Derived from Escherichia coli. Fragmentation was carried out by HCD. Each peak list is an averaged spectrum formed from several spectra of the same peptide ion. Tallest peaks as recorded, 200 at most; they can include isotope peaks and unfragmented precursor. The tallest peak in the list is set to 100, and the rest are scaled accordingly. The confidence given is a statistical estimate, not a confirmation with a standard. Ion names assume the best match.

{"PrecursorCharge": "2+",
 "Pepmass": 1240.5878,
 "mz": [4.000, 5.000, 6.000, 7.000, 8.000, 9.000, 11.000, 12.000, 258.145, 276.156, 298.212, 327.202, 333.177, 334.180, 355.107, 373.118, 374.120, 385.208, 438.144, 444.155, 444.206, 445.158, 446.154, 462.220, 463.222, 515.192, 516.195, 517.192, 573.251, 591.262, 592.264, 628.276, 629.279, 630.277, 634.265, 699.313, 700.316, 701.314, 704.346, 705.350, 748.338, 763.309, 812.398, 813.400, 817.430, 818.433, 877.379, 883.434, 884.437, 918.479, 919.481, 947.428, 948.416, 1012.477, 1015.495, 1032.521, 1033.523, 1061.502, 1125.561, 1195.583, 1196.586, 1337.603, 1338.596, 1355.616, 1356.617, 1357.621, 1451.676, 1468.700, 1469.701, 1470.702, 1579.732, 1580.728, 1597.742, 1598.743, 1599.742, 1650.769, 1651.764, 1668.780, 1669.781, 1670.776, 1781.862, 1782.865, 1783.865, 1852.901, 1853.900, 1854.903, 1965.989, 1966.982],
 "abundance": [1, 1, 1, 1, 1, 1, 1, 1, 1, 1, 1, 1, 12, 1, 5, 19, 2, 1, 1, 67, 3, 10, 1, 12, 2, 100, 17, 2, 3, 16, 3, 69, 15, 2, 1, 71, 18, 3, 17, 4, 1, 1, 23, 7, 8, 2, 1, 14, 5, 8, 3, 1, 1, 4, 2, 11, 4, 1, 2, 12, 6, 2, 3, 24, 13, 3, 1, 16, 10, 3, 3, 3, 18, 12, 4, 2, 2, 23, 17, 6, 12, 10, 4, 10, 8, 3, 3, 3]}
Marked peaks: y2 at 276.156, y3 at 333.177, y4 at 462.220, y5 at 591.262, y6 at 704.346, y7 at 817.430, y8 at 918.479, y9 at 1032.521, y10 at 1195.583, y11 at 1355.616, y12 at 1468.700, y13 at 1597.742, y14 at 1668.780, y15 at 1781.862, y16 at 1852.901, y17 at 1965.989, b3 at 373.118, b4 at 444.155, b5 at 515.192, b6 at 628.276, b7 at 699.313, b8 at 812.398, b9 at 883.434, b10 at 1012.477, b11 at 1125.561, y2-H2O at 258.145, y4-H2O at 444.206, y5-H2O at 573.251, y9-NH3 at 1015.495, y11-H2O at 1337.603, y11-NH3 at 1338.596, y12-NH3 at 1451.676, y13-H2O at 1579.732, y14-H2O at 1650.769, y14-NH3 at 1651.764, b3-H2O at 355.107, internal LAL at 298.212, internal AALA at 327.202, internal ALAE at 385.208, internal C[+57.0215]YN at 438.144, internal EEGE at 445.158, y3 iso1 at 334.180, b3 iso1 at 374.120, internal EEGE iso1 at 446.154, y4 iso1 at 463.222, b5 iso1 at 516.195, b5 iso2 at 517.192, y5 iso1 at 592.264, b6 iso1 at 629.279, b6 iso2 at 630.277, b7 iso1 at 700.316, b7 iso2 at 701.314, y6 iso1 at 705.350, b8 iso1 at 813.400, y7 iso1 at 818.433, b9 iso1 at 884.437, y8 iso1 at 919.481, y9 iso1 at 1033.523, y10 iso1 at 1196.586, y11 iso1 at 1356.617, y11 iso2 at 1357.621, y12 iso1 at 1469.701, y12 iso2 at 1470.702, y13-H2O iso1 at 1580.728, y13 iso1 at 1598.743, y13 iso2 at 1599.742, y14 iso1 at 1669.781, y14 iso2 at 1670.776, y15 iso1 at 1782.865, y15 iso2 at 1783.865, y16 iso1 at 1853.900, y16 iso2 at 1854.903, y17 iso1 at 1966.982
Possible sequences:
1) C[+39.9949]TQAALALAELC[+57.0215]YNTLLEEGEK, 0.99
PTMs: cyclised carbamidomethylation on C1 and carbamidomethylation on C12
From protein: Glycerol dehydrogenase (gldA, P0A9S5)
Species: Escherichia coli
Order taken from the database: C1-Q3, E21-K22